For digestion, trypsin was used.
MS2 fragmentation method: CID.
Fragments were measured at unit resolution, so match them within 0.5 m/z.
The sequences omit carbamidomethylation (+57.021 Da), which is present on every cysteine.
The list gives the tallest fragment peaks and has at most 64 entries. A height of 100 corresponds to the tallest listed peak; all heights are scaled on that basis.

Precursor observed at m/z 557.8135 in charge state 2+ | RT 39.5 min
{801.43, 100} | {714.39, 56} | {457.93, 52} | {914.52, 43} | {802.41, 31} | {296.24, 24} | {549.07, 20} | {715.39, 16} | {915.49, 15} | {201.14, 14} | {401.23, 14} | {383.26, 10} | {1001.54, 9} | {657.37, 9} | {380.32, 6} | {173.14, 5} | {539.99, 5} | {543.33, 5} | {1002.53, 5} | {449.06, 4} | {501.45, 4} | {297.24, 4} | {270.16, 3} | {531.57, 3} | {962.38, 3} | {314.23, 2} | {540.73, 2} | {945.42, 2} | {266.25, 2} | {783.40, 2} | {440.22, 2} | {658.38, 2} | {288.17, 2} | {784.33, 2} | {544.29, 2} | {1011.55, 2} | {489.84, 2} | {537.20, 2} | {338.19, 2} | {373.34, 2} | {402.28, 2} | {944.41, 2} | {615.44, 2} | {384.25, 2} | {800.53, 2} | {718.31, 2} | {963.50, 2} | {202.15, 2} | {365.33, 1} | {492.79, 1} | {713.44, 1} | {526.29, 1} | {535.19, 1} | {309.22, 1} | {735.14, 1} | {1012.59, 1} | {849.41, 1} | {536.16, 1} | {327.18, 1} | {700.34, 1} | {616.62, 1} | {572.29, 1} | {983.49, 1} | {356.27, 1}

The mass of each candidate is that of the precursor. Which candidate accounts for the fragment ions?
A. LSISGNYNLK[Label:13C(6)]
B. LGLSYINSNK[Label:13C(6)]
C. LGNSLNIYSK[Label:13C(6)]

A, namely LSISGNYNLK[Label:13C(6)]. b and y ions that find a matching peak: 17 for A, 4 for B and 4 for C.

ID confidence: firm, 99%
Explained peaks: 801.43 [y7]; 714.39 [y6]; 457.93 [y8^2]; 914.52 [y8]; 802.41 [y7 M+1]; 296.24 [b3-H2O]; 549.07 [precursor-H2O^2]; 715.39 [y6 M+1]; 915.49 [y8 M+1]; 201.14 [b2]; 401.23 [b4]; 383.26 [b4-H2O]; 1001.54 [y9]; 657.37 [y5]; 380.32 [y3]; 173.14 [a2]; 543.33 [y4]; 1002.53 [y9 M+1]; 501.45 [y9^2]; 962.38 [b9]; 314.23 [b3]; 945.42 [b9-NH3]; 266.25 [y2]; 783.40 [y7-H2O]; 440.22 [b5-H2O]; 658.38 [y5 M+1]; 544.29 [y4 M+1]; 402.28 [b4 M+1]; 384.25 [b4-H2O M+1]; 963.50 [b9 M+1]